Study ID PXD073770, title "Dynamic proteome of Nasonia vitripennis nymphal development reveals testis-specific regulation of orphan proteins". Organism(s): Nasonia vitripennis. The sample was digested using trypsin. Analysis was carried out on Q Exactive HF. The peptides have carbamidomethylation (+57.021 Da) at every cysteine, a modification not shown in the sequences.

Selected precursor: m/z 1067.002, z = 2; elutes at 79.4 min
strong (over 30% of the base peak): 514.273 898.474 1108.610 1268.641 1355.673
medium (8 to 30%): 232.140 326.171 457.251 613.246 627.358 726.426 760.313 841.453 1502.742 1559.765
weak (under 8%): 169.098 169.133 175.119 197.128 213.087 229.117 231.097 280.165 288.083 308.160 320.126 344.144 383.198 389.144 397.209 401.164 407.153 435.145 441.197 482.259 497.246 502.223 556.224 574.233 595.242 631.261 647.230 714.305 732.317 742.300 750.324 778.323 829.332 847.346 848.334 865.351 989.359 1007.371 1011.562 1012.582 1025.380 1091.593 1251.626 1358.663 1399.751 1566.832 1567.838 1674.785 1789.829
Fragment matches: 175.119 (y1); 232.140 (y2); 457.251 (y4); 514.273 (y5); 627.358 (y6); 726.426 (y7); 841.453 (y8); 898.474 (y9); 1011.562 (y10); 1108.610 (y11); 1268.641 (y12); 1355.673 (y13); 1502.742 (y14); 1559.765 (y15); 1674.785 (y16); 1789.829 (y17); 231.097 (b2); 574.233 (b5); 631.261 (b6); 778.323 (b7); 865.351 (b8); 1025.380 (b9); 497.246 (y5-NH3); 1091.593 (y11-NH3); 1251.626 (y12-NH3); 213.087 (b2-H2O); 326.171 (b3-H2O); 441.197 (b4-H2O); 556.224 (b5-H2O); 613.246 (b6-H2O); 760.313 (b7-H2O); 847.346 (b8-H2O); 1007.371 (b9-H2O); 750.324 (a7); 229.117 (internal LD); 288.083 (internal DDG); 320.126 (internal DGF); 344.144 (internal LDD); 401.164 (internal LDDG); 407.153 (internal DGFS); 482.259 (internal PIGDV)
Rank 1: ETLDDGFSCPIGDVIGPQGR 0.99
Modified residues: only the fixed ones
Chemical formula: C90H141N25O33S
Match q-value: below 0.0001
Protein match: Chitin-binding type-2 domain-containing protein (100115255, A0A7M6UDL0)
Residues: 159-178
Precursor neutral mass: 2131.989 Da
Order not shown by the fragments: E1-T2, P17-Q18